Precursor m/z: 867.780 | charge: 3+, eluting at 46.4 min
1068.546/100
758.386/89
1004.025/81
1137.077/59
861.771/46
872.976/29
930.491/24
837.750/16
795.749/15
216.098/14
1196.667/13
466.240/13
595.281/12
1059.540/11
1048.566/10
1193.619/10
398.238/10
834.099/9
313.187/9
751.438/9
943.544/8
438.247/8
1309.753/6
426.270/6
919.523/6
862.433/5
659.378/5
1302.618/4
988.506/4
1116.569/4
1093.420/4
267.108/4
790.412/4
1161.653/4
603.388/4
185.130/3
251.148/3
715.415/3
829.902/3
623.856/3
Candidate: TNLHEFDNEALAFRPILGSMLGR
Assignment confidence: very likely, 90%
Chemical formula: C115H181N33O34S
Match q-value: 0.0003
From protein: SUPPRESSOR-OF-WHITE-APRICOT/SURP RNA-binding domain containing protein 1 (SWAP1, O49570)
Neutral mass: 2600.318 Da
Annotated peaks:
  216.098 b2
  251.148 internal LH
  267.108 internal HE
  438.247 a4
  466.240 b4
  595.281 b5
  623.856 y11^2
  659.378 y12^2
  751.438 y14^2
  758.386 y20^3
  829.902 b14^2
  834.099 y22^3
  861.771 precursor-H2O^3
  872.976 y16^2
  930.491 y17^2
  943.544 y9
  1004.025 y18^2
  1059.540 y19-H2O^2
  1068.546 y19^2
  1137.077 y20^2
  1193.619 y21^2
Likely co-fragmented peptide: IAQIIGPVLDVAFPPGK [z=2] - b2 185.130, b3 313.187, y4 398.238, b4 426.270, y7 715.415, y12 1196.667, y13 1309.753

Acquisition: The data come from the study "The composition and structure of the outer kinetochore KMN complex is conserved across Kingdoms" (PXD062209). The sample material stems from Arabidopsis thaliana. Recorded for this sample: material: cell suspension culture; extract: GSrhino affinity purification, on-bead digest. The proteins were cleaved with trypsin. The data come from Q Exactive.